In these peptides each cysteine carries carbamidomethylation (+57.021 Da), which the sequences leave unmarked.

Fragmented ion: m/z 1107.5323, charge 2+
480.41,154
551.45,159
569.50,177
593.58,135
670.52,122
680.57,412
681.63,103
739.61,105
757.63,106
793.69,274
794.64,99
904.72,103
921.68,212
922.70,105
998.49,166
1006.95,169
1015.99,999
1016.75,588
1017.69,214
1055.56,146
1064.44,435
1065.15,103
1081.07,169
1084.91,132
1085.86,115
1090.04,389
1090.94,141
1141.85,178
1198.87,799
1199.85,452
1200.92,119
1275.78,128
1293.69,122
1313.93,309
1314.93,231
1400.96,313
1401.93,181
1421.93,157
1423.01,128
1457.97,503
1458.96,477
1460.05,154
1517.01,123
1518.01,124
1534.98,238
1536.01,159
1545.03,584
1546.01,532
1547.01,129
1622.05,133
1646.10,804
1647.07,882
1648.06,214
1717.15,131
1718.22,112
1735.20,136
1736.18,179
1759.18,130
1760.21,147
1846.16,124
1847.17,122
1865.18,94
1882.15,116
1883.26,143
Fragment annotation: 480.41 is y_4, 593.58 is y_5 +L, 680.57 is y_6 +S, 793.69 is y_7 +L, 921.68 is y_8 +Q, 1084.91 is y_9 +Y, 1141.85 is y_10 +G, 1198.87 is y_11 +G, 1313.93 is y_12 +D, 1400.96 is y_13 +S, 1457.97 is y_14 +G, 1545.03 is y_15 +S, 1646.10 is y_16 +T, 1759.18 is y_17 +I, 1846.16 is y_18 +S, 1015.99 is y_20^2 +PS, 1064.44 is y_21^2 +P, 569.50 is b_6, 670.52 is b_7 +T, 757.63 is b_8 +S, 1293.69 is b_14, 1421.93 is b_15 +Q, 1534.98 is b_16 +L, 1622.05 is b_17 +S, 1735.20 is b_18 +L, 1882.15 is b_19 +F, 904.72 is y_8-NH3, 551.45 is b_6-H2O, 739.61 is b_8-H2O, 1275.78 is b_14-H2O, 1517.01 is b_16-H2O, 1717.15 is b_18-H2O, 1865.18 is b_19-NH3, 681.63 is y_6 isotope, 794.64 is y_7 isotope, 922.70 is y_8 isotope, 1085.86 is y_9 isotope, 1199.85 is y_11 isotope, 1314.93 is y_12 isotope, 1401.93 is y_13 isotope, 1423.01 is b_15 isotope, 1458.96 is y_14 isotope, 1518.01 is b_16-H2O isotope, 1536.01 is b_16 isotope, 1546.01 is y_15 isotope, 1647.07 is y_16 isotope, 1718.22 is b_18-H2O isotope, 1736.18 is b_18 isotope, 1760.21 is y_17 isotope, 1847.17 is y_18 isotope, 1883.26 is b_19 isotope
Matches:
  SPPSSITSGSDGGYQLSLFEGK (very high, 99%)
Formula: C96H148N24O36; Theoretical neutral mass: 2213.0488 Da; Mass error: +0.6 ppm; Explained intensity: 83%; Observed mass: 2213.050 Da

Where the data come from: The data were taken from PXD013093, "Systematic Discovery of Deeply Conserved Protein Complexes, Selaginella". Origin (species): Selaginella moellendorffii. Recorded for this sample: run type: fraction series; material: green tissue; extract: native protein extract, size exclusion chromatography; fraction: SEC fraction 30. Digestion enzyme: trypsin. Measured on Orbitrap Fusion Lumos. Low-resolution MS/MS; allow 0.5 m/z on fragment masses.